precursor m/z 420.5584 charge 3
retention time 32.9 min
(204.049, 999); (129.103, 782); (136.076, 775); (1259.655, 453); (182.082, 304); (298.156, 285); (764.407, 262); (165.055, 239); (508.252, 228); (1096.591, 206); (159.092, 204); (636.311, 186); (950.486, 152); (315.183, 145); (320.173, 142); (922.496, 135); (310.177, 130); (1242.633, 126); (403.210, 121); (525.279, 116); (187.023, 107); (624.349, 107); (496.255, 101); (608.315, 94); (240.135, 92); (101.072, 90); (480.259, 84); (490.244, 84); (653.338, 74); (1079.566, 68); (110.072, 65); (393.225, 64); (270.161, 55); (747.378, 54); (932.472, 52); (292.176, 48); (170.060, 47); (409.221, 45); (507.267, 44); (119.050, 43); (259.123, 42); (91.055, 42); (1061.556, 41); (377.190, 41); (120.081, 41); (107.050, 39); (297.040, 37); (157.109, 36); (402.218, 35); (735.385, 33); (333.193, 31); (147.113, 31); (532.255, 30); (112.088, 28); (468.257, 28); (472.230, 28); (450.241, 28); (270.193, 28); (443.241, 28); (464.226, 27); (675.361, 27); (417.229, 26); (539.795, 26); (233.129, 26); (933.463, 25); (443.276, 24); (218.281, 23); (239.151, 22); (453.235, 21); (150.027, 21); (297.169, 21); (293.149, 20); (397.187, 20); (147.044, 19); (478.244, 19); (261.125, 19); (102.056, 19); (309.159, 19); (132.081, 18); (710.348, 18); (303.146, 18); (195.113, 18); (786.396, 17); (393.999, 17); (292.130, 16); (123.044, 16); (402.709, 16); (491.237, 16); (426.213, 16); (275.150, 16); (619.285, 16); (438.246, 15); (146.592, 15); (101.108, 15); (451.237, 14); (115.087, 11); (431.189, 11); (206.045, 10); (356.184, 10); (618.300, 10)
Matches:
1. RYTSQKWKY	99%
Molecular formula: C59H86N16O15
Share of listed intensity explained: 47%
Backbone bonds with an ion: 6 of 8
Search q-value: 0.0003
Protein's organism: Homo sapiens
Residues whose order the peaks leave open: R1-Y2, T3-S4
What each peak is: immonium Y (136.076), precursor (1259.655), y1 (182.082), b6 (764.407), b4 (508.252), immonium W (159.092), b5 (636.311), b7 (950.486), b2 (320.173), a7 (922.496), y2 (310.177), b3-H2O (403.210), y4 (624.349), y3 (496.255), a5 (608.315), immonium Q (101.072), a4 (480.259), b4-H2O (490.244), a3 (393.225), b6-NH3 (747.378), b7-H2O (932.472), a2 (292.176), b8-NH3 (1061.556), y5-NH3 (735.385), immonium R-NH3 (112.088), internal QKW (443.241), b8(2+) (539.795), b7-NH3 (933.463), internal KWK (443.276), y2-NH3 (293.149), y3-H2O (478.244), b2-NH3 (303.146), b5-NH3 (619.285), immonium K (101.108), b5-H2O (618.300)

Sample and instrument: The sample comes from Homo sapiens. Sample details: extract: MHC class I immunoprecipitated peptides. Proteolytic digestion was not part of the sample preparation. Instrument used: orbitrap.